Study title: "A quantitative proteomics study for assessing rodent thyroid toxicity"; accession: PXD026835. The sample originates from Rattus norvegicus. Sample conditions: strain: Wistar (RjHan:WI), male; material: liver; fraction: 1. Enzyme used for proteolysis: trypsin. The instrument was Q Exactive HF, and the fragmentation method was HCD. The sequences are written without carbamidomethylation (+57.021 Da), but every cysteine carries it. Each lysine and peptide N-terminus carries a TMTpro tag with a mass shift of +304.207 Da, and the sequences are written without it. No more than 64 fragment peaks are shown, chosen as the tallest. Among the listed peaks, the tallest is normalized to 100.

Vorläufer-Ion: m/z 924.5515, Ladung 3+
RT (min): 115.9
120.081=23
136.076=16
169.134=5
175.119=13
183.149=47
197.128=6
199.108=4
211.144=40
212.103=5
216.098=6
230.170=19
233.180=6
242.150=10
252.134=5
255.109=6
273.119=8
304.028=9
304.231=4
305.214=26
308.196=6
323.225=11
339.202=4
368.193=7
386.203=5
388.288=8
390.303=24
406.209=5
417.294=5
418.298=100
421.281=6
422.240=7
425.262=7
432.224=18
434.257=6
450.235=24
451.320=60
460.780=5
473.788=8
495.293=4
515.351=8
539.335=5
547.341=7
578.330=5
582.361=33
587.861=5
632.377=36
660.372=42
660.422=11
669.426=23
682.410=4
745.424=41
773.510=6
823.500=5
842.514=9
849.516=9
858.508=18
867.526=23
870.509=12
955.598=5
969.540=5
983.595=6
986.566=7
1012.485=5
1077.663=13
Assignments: b1 418.298, y1 451.320, internal PL-CO 183.149, y3 745.424, internal PL 211.144, y2 582.361, whole tag 305.214, internal PPGPT 450.235, a1 390.303, b6 867.526, b4 669.426, y4 858.508, imm(Y) 136.076, b8 1077.663, internal LQ 242.150, b6-H2O 849.516, internal GNT 273.119, b2 515.351, y5 986.566, internal GNT-H2O 255.109, internal NT 216.098, internal PLPI 421.281, internal PLP 308.196, internal PPG 252.134, y5-NH3 969.540, internal IGNT 386.203, internal PT 199.108, internal PIIGN 495.293
Possible peptides:
- LPPGPTPLPIIGNTLQIYMK [0.99]
Mods: only the fixed ones
Calculated mass: 2770.6316 Da
Intensity explained: 63%
Cleavages seen: 10 of 19
Organism: Rattus norvegicus
Observed mass: 2770.633 Da